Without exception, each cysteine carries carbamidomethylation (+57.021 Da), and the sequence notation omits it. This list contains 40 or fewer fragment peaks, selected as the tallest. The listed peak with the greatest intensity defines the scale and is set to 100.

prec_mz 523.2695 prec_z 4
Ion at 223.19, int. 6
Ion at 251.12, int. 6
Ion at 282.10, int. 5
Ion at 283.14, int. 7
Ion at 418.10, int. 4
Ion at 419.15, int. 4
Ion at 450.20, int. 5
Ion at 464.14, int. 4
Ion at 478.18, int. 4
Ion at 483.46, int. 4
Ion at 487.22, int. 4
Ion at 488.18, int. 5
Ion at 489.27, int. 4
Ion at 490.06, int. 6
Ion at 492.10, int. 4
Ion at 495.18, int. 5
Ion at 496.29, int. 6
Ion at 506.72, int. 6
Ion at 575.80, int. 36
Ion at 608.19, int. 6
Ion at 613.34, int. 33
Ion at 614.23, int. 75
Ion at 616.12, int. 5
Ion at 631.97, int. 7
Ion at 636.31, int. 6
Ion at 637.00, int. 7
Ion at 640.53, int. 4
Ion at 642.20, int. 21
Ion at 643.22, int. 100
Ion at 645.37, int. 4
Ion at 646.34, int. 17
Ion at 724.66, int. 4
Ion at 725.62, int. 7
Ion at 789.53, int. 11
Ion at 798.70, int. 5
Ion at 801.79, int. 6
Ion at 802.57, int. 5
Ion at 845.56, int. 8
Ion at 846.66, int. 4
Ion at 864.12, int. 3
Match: YSDFEWLR[+6.0201]SELER[+6.0201]ESK[+4.0251]
Reliability: highly likely
Could also be: none found
Elemental formula: C80[13C]12H132[2H]4N24O31 | Monoisotopic mass: 2089.0457 Da | Species: Homo sapiens
Peak assignments: 223.19 a2, 251.12 b2, 495.18 b4-18, 575.80 y9^2 or y13^3, 614.23 y14^3, 631.97 y10^2, 642.20 b5, 643.22 y15^3, 789.53 y12^2

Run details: Origin (species): Homo sapiens. Protease used: trypsin. Data were collected with CID fragmentation on LTQ Orbitrap Velos. Fragment masses are of low resolution, good to about 0.5 m/z.